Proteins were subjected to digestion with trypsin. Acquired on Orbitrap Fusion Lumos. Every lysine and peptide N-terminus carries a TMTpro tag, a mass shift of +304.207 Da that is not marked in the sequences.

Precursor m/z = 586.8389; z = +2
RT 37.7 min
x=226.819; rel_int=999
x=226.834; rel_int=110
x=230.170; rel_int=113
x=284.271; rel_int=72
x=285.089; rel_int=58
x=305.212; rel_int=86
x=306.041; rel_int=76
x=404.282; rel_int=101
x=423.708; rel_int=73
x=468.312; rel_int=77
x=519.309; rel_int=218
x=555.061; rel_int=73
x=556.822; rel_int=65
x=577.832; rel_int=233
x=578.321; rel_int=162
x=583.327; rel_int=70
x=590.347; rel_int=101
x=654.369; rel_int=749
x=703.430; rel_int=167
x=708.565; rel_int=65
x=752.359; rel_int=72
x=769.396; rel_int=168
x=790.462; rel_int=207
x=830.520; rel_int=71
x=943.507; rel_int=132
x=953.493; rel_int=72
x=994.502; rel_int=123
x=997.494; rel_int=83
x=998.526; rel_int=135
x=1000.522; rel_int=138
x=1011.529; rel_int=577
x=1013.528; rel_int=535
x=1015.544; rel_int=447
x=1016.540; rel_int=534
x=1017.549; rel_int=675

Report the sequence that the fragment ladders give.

For the precursor at m/z 586.8389 in charge state 2+, the neutral mass is 1171.663 Da.

y series, C-terminal residue first, counted from water plus a proton (19.018):
y(n) 583.327: +564.309 = residues not identified by this step
y(n) 654.369: +71.042 = A
y(n) 769.396: +115.027 = D
The whole peptide (MH+) lies 403.27 above the last y ion, matching V with the terminal +304.21

With a proton (1.007) as the starting point, the b ladder from the N-terminus reads:
b1 404.282: +403.275 = V with the terminal +304.21
b2 519.309: +115.027 = D
b3 590.347: +71.038 = A
b4 703.430: +113.083 = L/I
b5 790.462: +87.032 = S
Mass difference, last b ion to MH+ minus H2O: 364.20 = residues not identified by this step

Putting the steps together: VDALS[gap 364.20]. This is not a full sequence. Mass does not tell L from I, so L stands for either.

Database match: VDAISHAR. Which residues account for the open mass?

364.20: HAR, 364.197 by calculation
Total: 1171.663 Da calculated, 1171.663 Da from the precursor.

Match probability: 0.99
Annotated peaks: 305.212 [cleaved tag], 404.282 [b(1)], 519.309 [b(2)], 577.832 [precursor-H2O 2+], 578.321 [precursor-NH3 2+], 583.327 [y(5)], 590.347 [b(3)], 654.369 [y(6)], 703.430 [b(4)], 769.396 [y(7)], 790.462 [b(5)]